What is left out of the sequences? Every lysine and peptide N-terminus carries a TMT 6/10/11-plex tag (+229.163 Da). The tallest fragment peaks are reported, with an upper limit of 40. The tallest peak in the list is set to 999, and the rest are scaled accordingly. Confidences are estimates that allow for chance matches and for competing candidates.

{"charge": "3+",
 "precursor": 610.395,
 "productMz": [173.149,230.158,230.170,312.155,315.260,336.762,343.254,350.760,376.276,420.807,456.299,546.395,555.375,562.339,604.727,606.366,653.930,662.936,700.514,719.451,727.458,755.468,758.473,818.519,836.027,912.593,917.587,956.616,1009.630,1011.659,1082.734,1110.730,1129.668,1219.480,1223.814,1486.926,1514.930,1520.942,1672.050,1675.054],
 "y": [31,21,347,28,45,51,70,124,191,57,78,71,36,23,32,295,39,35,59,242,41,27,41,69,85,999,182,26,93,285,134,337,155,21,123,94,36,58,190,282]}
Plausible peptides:
1. LKPDVVITEK: near certain
Modified residues: only the fixed ones; Source protein: T-complex protein 1 subunit gamma (CCT3, A0A8C0T730); Organism: Canis lupus
Marked peaks:
m/z 376.276: y1
m/z 606.366: y3
m/z 719.451: y4
m/z 818.519: y5
m/z 917.587: y6
m/z 1129.668: y8
m/z 1486.926: y9
m/z 343.254: b1
m/z 700.514: b2
m/z 350.760: b2^2
m/z 912.593: b4
m/z 1011.659: b5
m/z 1110.730: b6
m/z 1223.814: b7
m/z 662.936: b8^2
m/z 727.458: b9^2
m/z 653.930: b8-18^2
m/z 315.260: a1
m/z 1082.734: a6
m/z 312.155: PDV internal
m/z 230.170: whole tag

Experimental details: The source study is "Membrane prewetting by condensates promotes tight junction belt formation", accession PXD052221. Species: Canis lupus familiaris. Sample conditions: strain: MDCK-II. The protease used was trypsin. Acquisition instrument: Orbitrap Fusion Lumos.